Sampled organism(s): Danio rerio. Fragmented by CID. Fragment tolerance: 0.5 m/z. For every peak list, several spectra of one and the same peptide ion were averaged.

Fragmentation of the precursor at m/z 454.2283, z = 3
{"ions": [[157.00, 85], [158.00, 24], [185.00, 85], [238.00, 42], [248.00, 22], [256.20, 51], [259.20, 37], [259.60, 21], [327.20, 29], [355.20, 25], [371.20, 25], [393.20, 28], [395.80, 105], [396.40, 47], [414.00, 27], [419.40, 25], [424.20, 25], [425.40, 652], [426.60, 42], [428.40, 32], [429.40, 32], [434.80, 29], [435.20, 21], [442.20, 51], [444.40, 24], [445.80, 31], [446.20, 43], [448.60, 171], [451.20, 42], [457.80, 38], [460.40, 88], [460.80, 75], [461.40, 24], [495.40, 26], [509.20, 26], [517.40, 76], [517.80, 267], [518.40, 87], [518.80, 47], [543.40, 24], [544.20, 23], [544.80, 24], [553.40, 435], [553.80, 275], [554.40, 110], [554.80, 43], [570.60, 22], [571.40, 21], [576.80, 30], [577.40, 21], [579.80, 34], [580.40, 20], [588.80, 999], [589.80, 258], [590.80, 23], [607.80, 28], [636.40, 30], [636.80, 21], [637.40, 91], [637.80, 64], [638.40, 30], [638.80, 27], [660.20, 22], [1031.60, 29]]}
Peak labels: 517.40 is y4; 395.80 is y7++ +SAD; 460.40 is y8++ +E; 517.80 is y9++ +D; 553.40 is y10++ +A; 588.80 is y11++ +A; 637.40 is y12++ +P; 425.40 is y12+++; 185.00 is b2 +SP; 256.20 is b3 +A; 327.20 is b4 +A; 442.20 is b5 +D; 607.80 is b12++; 424.20 is b5-H2O; 157.00 is a2; 448.60 is p-H2O+++
First choice: SPAADESADRITK
Estimated confidence: 99%
Share of listed intensity explained: 61%
Cleavages seen: 8 of 12
Stretches of unproven order: S7-D9, R10-T12